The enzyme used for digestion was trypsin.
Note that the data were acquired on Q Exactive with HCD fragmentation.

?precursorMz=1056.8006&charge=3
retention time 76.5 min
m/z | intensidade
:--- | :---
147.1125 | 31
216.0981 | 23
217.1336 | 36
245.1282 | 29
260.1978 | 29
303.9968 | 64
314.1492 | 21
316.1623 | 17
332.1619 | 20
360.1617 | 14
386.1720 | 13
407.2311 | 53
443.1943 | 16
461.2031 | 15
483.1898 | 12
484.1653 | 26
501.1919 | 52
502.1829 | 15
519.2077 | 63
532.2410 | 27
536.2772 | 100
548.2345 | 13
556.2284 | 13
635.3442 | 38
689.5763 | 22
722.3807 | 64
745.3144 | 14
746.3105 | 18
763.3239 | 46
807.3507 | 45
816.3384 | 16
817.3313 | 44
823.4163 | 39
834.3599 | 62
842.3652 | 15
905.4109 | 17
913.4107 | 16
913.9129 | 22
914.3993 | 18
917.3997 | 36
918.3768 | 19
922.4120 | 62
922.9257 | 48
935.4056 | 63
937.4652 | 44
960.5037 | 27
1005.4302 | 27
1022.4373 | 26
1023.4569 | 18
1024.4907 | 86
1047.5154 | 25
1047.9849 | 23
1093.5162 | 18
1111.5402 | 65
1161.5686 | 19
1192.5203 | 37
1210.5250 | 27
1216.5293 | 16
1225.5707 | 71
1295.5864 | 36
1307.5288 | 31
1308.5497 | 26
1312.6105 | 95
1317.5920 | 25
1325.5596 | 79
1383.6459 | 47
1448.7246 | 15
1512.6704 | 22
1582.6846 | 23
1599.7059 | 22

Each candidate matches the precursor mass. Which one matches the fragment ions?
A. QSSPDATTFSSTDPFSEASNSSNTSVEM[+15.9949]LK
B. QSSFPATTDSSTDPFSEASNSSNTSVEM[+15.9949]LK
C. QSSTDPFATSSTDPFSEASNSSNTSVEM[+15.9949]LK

C

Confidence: secure
Matched peaks: 147.1125 [y1]; 216.0981 [b2]; 217.1336 [int PF-CO]; 245.1282 [int PF]; 260.1978 [y2]; 314.1492 [int PFS-H2O]; 316.1623 [int PFA]; 332.1619 [int PFS]; 386.1720 [b4-H2O]; 407.2311 [y3]; 461.2031 [int TDPF]; 501.1919 [b5-H2O]; 502.1829 [b5-NH3]; 519.2077 [b5]; 532.2410 [int PFSEA]; 536.2772 [y4]; 635.3442 [y5]; 722.3807 [y6]; 745.3144 [b7-H2O]; 746.3105 [b7-NH3]; 763.3239 [b7]; 816.3384 [b8-H2O]; 817.3313 [b8-NH3]; 823.4163 [y7]; 834.3599 [b8]; 913.4107 [y17-H2O++]; 913.9129 [y17-NH3++]; 917.3997 [b9-H2O]; 918.3768 [b9-NH3]; 922.4120 [y17++]; 935.4056 [b9]; 937.4652 [y8]; 960.5037 [y9-CH4SO]; 1005.4302 [b10-NH3]; 1022.4373 [b10]; 1024.4907 [y9]; 1093.5162 [y10-H2O]; 1111.5402 [y10]; 1161.5686 [y11-CH4SO]; 1192.5203 [b12-H2O]; 1210.5250 [b12]; 1225.5707 [y11]; 1295.5864 [y12-NH3]; 1307.5288 [b13-H2O]; 1312.6105 [y12]; 1325.5596 [b13]; 1383.6459 [y13]; 1512.6704 [y14]; 1582.6846 [y15-NH3]; 1599.7059 [y15]